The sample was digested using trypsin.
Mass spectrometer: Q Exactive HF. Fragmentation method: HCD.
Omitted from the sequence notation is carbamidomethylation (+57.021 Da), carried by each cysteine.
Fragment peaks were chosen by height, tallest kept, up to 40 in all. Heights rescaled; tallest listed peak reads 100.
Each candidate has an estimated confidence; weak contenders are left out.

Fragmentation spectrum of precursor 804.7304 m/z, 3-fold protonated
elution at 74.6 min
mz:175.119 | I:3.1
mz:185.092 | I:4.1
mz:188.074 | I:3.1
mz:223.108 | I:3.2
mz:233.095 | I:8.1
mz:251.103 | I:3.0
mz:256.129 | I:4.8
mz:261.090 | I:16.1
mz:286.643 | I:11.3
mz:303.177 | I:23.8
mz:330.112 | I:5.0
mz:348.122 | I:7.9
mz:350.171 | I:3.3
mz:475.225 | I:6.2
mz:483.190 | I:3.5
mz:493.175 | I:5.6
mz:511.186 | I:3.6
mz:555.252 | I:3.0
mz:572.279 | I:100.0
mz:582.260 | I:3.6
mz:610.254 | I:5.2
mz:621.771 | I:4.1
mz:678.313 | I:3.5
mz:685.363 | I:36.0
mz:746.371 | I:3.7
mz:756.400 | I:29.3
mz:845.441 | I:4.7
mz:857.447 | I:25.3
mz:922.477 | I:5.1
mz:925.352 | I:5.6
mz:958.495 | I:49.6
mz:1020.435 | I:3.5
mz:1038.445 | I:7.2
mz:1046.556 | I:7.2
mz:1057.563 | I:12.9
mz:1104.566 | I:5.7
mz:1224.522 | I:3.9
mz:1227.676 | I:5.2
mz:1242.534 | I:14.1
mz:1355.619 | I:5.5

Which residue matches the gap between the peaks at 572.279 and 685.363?
A difference of 113.084 is observed; it matches leucine or isoleucine (L/I), residue mass 113.084.

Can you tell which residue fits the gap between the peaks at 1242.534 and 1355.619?
The match is leucine or isoleucine (L/I): gap 113.085, residue mass 113.084.

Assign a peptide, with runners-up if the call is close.
MESYVADELFGLVTTALPGDAGR [confident]

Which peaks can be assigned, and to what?
- 175.119: y1
- 223.108: int(SY-CO)
- 233.095: a2
- 251.103: int(SY)
- 261.090: b2
- 286.643: y6²⁺
- 303.177: y3
- 330.112: b3-H2O
- 348.122: b3
- 350.171: int(SYV)
- 475.225: y5
- 483.190: a4
- 493.175: b4-H2O
- 511.186: b4
- 555.252: y6-NH3
- 572.279: y6
- 582.260: a5
- 610.254: b5
- 685.363: y7
- 756.400: y8
- 857.447: y9
- 925.352: b8
- 958.495: y10
- 1020.435: b9-H2O
- 1038.445: b9
- 1057.563: y11
- 1224.522: b11-H2O
- 1227.676: y13
- 1242.534: b11
- 1355.619: b12